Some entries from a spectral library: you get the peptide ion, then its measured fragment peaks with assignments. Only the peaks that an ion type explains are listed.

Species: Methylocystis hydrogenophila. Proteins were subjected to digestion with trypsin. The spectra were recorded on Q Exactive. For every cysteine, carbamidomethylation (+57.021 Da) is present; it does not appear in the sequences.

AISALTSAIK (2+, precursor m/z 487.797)
74.061 : 0.02 immonium T
84.081 : 0.04 immonium K-NH3
86.097 : 0.75 immonium L/I
129.102 : 0.05 y1-H2O+
130.086 : 0.02 y1-NH3+
131.082 : 0.04 SA-CO internal
141.066 : 0.01 SA-H2O internal
147.113 : 0.07 y1+
157.134 : 1.00 a2+
159.077 : 0.07 SA internal
185.129 : 0.30 b2+
187.144 : 0.02 LT-CO internal
201.124 : 0.02 IS internal
215.139 : 0.02 LT internal
254.150 : 0.04 b3-H2O+
260.124 : 0.02 TSA internal
260.197 : 0.04 y2+
272.160 : 0.06 b3+
325.187 : 0.03 b4-H2O+
331.235 : 0.03 y3+
343.197 : 0.02 b4+
373.208 : 0.03 SALT internal
418.266 : 0.05 y4+
519.314 : 0.10 y5+
626.349 : 0.02 b7-H2O+
632.398 : 0.10 y6+
644.362 : 0.01 b7+
703.435 : 0.08 y7+
772.455 : 0.03 y8-H2O+
790.467 : 0.55 y8+
Estimated confidence: very strong

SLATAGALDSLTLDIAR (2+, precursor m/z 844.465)
145.097 : 0.05 AT-CO internal
155.081 : 0.08 AT-H2O internal
157.133 : 0.06 LA-CO internal
173.092 : 0.12 AT internal
173.129 : 0.35 a2+
175.119 : 0.16 y1+
185.129 : 0.05 LA internal
201.123 : 0.44 b2+
230.114 : 0.06 TAG internal
246.157 : 0.09 y2+
254.150 : 0.07 b3-H2O+
272.160 : 0.21 b3+
301.151 : 0.09 ATAG internal
313.187 : 0.09 AGAL internal
355.197 : 0.23 b4-H2O+
359.241 : 0.17 y3+
373.209 : 0.10 b4+
444.246 : 0.05 b5+
474.267 : 0.12 y4+
483.258 : 0.14 b6-H2O+
554.294 : 0.17 b7-H2O+
572.308 : 0.07 b7+
587.355 : 0.07 y5+
667.376 : 0.05 b8-H2O+
688.399 : 0.22 y6+
888.516 : 0.40 y8+
1003.543 : 0.68 y9+
1116.626 : 0.65 y10+
1187.661 : 0.30 y11+
1244.687 : 1.00 y12+
1315.721 : 0.46 y13+
1416.769 : 0.17 y14+
1487.804 : 0.11 y15+
Estimated confidence: very strong

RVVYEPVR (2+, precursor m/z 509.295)
72.082 : 0.21 immonium V
112.087 : 0.13 immonium R-NH3
157.109 : 0.19 y1-H2O+
158.092 : 0.04 y1-NH3+
175.119 : 1.00 y1+
354.213 : 0.16 y3-NH3+
371.240 : 0.48 y3+
500.287 : 0.12 y4+
500.783 : 1.00 precursor-NH3++
518.306 : 0.05 b4+
619.360 : 0.13 a5+
630.325 : 0.05 b5-NH3+
647.350 : 0.61 b5+
663.351 : 0.05 y5+
762.415 : 0.18 y6+
815.479 : 0.20 a7+
843.474 : 0.23 b7+
861.485 : 0.17 y7+
Estimated confidence: very strong

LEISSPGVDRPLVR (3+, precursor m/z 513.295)
112.087 : 0.01 immonium R-NH3
157.109 : 0.03 y1-H2O+
158.093 : 0.02 y1-NH3+
173.128 : 0.01 IS-CO internal
175.119 : 0.17 y1+
201.123 : 0.02 IS internal
215.139 : 0.39 a2+
243.134 : 0.32 b2+
274.187 : 0.46 y2+
320.717 : 0.11 y5++
369.177 : 0.03 PGVD internal
456.275 : 0.02 y8++
484.326 : 0.04 y4+
496.289 : 0.10 y9-NH3++
504.800 : 0.18 y9++
539.808 : 0.02 y10-NH3++
548.317 : 0.16 y10++
582.830 : 0.03 y11-H2O++
591.833 : 0.60 y11++
639.372 : 0.04 y12-H2O++
648.375 : 1.00 y12++
703.891 : 0.08 y13-H2O++
712.896 : 0.31 y13++
738.427 : 0.02 y6-NH3+
894.512 : 0.02 y8-NH3+
991.567 : 0.03 y9-NH3+
1165.642 : 0.01 y11-NH3+
Estimated confidence: strong
Runners-up: LELSSPGVDRPLVR (very weak)

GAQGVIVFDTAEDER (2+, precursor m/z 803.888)
129.066 : 0.10 b2+
175.119 : 0.14 y1+
186.088 : 0.08 QG internal
213.160 : 0.05 VI internal
257.124 : 0.14 b3+
270.182 : 0.05 GVI internal
285.155 : 0.15 QGV internal
304.162 : 0.33 y2+
314.146 : 0.31 b4+
385.217 : 0.23 a5+
395.203 : 0.05 b5-H2O+
396.188 : 0.10 b5-NH3+
398.241 : 0.05 QGVI internal
413.214 : 0.26 b5+
419.189 : 0.06 y3+
498.303 : 0.05 a6+
526.299 : 0.11 b6+
619.268 : 0.06 y5+
720.316 : 0.27 y6+
835.342 : 0.22 y7+
982.412 : 0.69 y8+
1081.480 : 0.73 y9+
1194.564 : 1.00 y10+
1293.632 : 0.10 y11+
1350.656 : 0.25 y12+
Estimated confidence: very strong

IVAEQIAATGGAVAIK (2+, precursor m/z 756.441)
129.102 : 0.15 y1-H2O+
130.087 : 0.09 y1-NH3+
143.118 : 0.05 VA-CO internal
147.113 : 0.18 y1+
171.113 : 0.06 VA internal
173.093 : 0.06 AT internal
185.165 : 0.61 a2+
201.087 : 0.23 AE internal
213.160 : 0.50 b2+
214.158 : 0.05 QI-CO internal
240.097 : 0.06 EQ-H2O internal
242.150 : 0.08 QI internal
258.108 : 0.13 EQ internal
260.197 : 0.08 y2+
284.197 : 0.29 b3+
300.155 : 0.10 VAE internal
329.146 : 0.40 AEQ internal
331.234 : 0.16 y3+
353.181 : 0.05 EQI-H2O internal
371.192 : 0.05 EQI internal
385.243 : 0.05 a4+
413.241 : 0.12 b4+
428.215 : 0.13 VAEQ internal
430.304 : 0.07 y4+
442.227 : 0.16 AEQI internal
541.299 : 0.27 b5+
558.365 : 0.06 y6+
615.382 : 0.23 y7+
641.360 : 0.05 y14-H2O++
654.387 : 0.10 b6+
716.432 : 0.34 y8+
787.467 : 0.47 y9+
858.505 : 1.00 y10+
971.589 : 0.47 y11+
1082.622 : 0.09 y12-NH3+
1099.651 : 0.22 y12+
1228.696 : 0.12 y13+
1299.734 : 0.24 y14+
Estimated confidence: very strong